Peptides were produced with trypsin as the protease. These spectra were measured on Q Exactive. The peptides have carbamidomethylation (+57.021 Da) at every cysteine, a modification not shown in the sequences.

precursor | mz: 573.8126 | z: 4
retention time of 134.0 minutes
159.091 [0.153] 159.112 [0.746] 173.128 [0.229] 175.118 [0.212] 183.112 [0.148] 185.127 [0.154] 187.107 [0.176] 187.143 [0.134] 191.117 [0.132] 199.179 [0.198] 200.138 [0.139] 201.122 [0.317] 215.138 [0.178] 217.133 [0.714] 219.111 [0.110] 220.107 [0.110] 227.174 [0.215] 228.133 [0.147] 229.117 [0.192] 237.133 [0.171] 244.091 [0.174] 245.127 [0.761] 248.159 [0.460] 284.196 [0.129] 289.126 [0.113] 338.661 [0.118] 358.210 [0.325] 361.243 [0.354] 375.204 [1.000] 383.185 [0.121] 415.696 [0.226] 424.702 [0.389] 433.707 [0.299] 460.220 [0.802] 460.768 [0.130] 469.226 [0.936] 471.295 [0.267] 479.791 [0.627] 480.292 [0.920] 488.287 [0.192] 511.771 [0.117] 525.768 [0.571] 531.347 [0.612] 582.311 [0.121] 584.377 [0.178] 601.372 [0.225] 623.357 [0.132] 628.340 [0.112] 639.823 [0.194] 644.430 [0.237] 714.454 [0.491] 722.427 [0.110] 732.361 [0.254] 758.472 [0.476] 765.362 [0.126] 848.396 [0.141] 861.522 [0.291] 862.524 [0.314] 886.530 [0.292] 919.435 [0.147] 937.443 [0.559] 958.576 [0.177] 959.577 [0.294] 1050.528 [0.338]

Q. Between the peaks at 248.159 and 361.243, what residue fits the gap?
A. The difference is 113.084, which corresponds to leucine or isoleucine (L/I), residue mass 113.084.

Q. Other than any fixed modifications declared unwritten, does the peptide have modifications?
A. No, none.

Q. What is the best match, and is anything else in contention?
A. EGHRDVATALLDQGANLGIITK
Confidence: almost certain, 99%

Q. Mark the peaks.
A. 248.16: y(2), 361.24: y(3), 531.35: y(5), 644.43: y(6), 758.47: y(7), 886.53: y(9), 765.36: b(7), 383.19: b(7)++, 433.71: b(8)++, 937.44: b(9), 469.23: b(9)++, 1050.53: b(10), 525.77: b(10)++, 582.31: b(11)++, 639.82: b(12)++, 732.36: b(14)++, 289.13: b(5)-H2O++, 338.66: b(6)-H2O++, 848.40: b(8)-H2O, 424.70: b(8)-H2O++, 919.44: b(9)-H2O, 460.22: b(9)-H2O++, 284.20: LGI internal
Likely also present: SVPFIIIPMK/2 at m/z 572.84, with 187.11: b(2), 375.20: y(3), 488.29: y(4), 601.37: y(5), 714.45: y(6), 861.52: y(7), 958.58: y(8)